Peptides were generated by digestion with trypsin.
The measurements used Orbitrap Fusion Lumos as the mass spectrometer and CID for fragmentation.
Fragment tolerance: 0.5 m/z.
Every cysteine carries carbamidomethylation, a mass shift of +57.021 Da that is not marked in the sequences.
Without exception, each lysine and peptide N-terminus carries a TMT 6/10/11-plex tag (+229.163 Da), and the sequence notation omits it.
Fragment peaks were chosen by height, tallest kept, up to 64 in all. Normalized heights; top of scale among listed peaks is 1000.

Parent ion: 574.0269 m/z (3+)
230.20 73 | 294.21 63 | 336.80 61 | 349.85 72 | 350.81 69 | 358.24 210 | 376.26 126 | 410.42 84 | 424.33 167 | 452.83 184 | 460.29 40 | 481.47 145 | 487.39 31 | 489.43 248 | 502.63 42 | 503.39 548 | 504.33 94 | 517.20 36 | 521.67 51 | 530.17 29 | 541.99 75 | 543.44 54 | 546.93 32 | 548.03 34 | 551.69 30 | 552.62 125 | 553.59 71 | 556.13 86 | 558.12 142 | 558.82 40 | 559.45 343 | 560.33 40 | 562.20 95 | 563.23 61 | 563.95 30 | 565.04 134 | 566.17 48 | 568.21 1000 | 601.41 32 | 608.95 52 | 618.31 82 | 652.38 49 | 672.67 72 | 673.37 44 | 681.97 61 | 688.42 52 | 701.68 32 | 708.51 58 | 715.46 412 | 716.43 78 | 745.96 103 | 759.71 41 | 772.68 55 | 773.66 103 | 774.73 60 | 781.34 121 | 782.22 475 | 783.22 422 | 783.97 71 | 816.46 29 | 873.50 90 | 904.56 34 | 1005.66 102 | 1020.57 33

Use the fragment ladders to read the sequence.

The neutral mass calculated from the precursor m/z 574.0269 and charge 3+ is 1719.059 Da.

y ladder, starting at 19.018 for water plus a proton, read from the C-terminus:
y1 376.26: +357.24 = K(+229.16)
y2 504.33: +128.07 = Q
y3 618.31: +113.98 = N
y4 715.46: +97.15 = P
y5 816.46: +101.00 = T
y6 873.50: +57.04 = G
y7 1020.57: +147.07 = F
Gap between the last y ion and the whole peptide (MH+): 699.50 = a mass that would fit K(+229.16) + L/I, after taking off the terminal +229.16

The b ladder begins at 1.007 (a proton) and is read from the N-terminus:
b 904.56: +903.55 = a gap that this step does not resolve
b 1005.66: +101.10 = T

Combined: [699.50]FGTPNQK. These steps give only the mass of each gap.

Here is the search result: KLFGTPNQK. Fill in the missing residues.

(+229.16)-K(+229.16)L weighs 699.505, for the gap of 699.50.
Its calculated mass is 1719.065 Da, and the precursor gives 1719.059.

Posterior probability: 0.99
Assignments: 376.26: y1, 504.33: y2, 618.31: y3, 715.46: y4, 816.46: y5, 873.50: y6, 1020.57: y7, 294.21: b1++, 424.33: b3++, 904.56: b4, 452.83: b4++, 1005.66: b5, 503.39: b5++, 608.95: b7++, 559.45: a1, 358.24: y4++ or y1-H2O, 568.21: parent-H2O+++, 716.43: y4 M+1